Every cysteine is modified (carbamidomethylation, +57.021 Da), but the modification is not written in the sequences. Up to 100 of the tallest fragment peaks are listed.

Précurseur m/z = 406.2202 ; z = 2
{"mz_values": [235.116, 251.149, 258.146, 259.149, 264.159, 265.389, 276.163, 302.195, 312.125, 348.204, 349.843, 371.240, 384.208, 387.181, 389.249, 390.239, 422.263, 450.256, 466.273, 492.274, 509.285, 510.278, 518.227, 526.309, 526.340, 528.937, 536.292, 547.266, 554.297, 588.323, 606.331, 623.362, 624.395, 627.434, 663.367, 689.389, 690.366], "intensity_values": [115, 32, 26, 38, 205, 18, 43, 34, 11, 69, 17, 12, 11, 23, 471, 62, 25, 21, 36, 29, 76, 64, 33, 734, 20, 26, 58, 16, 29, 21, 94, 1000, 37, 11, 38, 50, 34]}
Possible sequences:
#1 STPHITR: fairly high
Chemical formula: C34H58N12O11 | Monoisotopic mass: 810.4348 Da | Precursor mass error: -11.0 ppm | Explained intensity: 73% | Bonds covered: 4 of 6 | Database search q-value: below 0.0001 | Species: Flavobacterium johnsoniae | Neutral mass: 810.426 Da | Order taken from the database: S1-T2, T6-R7
Assignments: 276.163 is y2 +TR; 389.249 is y3 +I; 526.309 is y4 +H; 623.362 is y5 +P; 371.240 is y3-H2O; 509.285 is y4-NH3; 606.331 is y5-NH3; 258.146 is a3; 235.116 is internal PH; 251.149 is internal HI; 348.204 is internal PHI

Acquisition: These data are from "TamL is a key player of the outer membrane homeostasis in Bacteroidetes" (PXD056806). Organism(s): Flavobacterium johnsoniae. Recorded for this sample: medium: CYE medium. Digestion of the proteins employed trypsin. Data were collected on timsTOF Pro.